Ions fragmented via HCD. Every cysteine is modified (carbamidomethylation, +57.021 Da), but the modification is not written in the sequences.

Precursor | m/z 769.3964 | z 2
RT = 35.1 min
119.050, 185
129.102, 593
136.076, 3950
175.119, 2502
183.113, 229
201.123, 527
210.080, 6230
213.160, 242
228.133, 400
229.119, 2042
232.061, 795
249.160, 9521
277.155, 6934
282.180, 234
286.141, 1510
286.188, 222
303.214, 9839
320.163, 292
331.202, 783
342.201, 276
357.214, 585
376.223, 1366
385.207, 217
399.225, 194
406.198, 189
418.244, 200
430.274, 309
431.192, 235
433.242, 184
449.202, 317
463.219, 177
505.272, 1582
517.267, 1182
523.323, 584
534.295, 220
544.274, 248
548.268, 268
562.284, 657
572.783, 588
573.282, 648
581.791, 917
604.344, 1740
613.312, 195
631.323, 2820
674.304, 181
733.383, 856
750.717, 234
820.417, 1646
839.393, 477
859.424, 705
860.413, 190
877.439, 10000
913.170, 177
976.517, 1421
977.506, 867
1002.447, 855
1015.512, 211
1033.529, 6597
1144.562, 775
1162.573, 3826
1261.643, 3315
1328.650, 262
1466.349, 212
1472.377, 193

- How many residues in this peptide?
  Number of residues: 14.

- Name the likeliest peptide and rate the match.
  YIVEGVGSEVSDKR (prob. 99%)

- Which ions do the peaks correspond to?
  136.076 → immonium Y
175.119 → y1+
201.123 → internal-VE-CO
213.160 → internal-IV
229.119 → internal-VE
249.160 → a2+
277.155 → b2+
286.141 → internal-VEG
286.188 → y2-NH3+
303.214 → y2+
342.201 → internal-IVE
376.223 → b3+
385.207 → internal-VEGV
399.225 → internal-IVEG
418.244 → y3+
505.272 → b4+
517.267 → y10++
534.295 → a5+
544.274 → b5-H2O+
562.284 → b5+
572.783 → y11-H2O++
573.282 → y11-NH3++
581.791 → y11++
604.344 → y5+
631.323 → y12++
733.383 → y6+
820.417 → y7+
859.424 → y8-H2O+
860.413 → y8-NH3+
877.439 → y8+
976.517 → y9+
1015.512 → b10-H2O+
1033.529 → b10+
1144.562 → y11-H2O+
1162.573 → y11+
1261.643 → y12+

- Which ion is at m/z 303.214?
  You are looking at y2+ at m/z 303.214, which corresponds to the last 2 residues (KR), charge 1+.